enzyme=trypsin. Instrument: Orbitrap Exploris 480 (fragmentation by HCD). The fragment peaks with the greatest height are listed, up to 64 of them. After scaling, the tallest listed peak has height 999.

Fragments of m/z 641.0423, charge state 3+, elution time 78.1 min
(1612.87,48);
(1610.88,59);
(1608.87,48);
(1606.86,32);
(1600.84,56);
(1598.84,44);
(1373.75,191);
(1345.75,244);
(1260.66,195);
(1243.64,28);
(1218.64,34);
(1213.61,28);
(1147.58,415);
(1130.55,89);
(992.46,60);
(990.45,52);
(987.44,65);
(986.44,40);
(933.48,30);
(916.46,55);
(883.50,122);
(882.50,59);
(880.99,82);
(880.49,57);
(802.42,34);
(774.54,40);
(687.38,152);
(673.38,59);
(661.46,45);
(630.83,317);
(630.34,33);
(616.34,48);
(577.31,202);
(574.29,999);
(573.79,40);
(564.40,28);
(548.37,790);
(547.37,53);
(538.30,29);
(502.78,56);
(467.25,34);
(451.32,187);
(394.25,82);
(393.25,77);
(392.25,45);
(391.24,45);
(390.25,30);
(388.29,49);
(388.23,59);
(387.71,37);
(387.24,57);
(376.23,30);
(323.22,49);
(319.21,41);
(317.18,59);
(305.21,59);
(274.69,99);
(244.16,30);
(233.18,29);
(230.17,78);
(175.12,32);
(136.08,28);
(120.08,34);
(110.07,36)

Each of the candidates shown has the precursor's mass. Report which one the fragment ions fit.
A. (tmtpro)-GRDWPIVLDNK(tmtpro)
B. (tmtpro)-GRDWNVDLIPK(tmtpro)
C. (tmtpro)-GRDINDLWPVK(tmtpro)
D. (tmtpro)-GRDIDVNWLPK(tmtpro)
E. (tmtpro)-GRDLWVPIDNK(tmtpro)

B
Number of matched b and y ions: 2 for A, 14 for B, 2 for C, 9 for D and 2 for E.

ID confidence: confident
Peak identities: 451.32 y1, 548.37 y2, 274.69 y2(2+), 661.46 y3, 774.54 y4, 317.18 b3(2+), 933.48 b5, 467.25 b5(2+), 1147.58 b7, 574.29 b7(2+), 1260.66 b8, 630.83 b8(2+), 1373.75 b9, 687.38 b9(2+), 616.34 b3-17, 802.42 b4-17, 916.46 b5-17, 1130.55 b7-17, 1243.64 b8-17, 1345.75 a9, 305.21 tag ion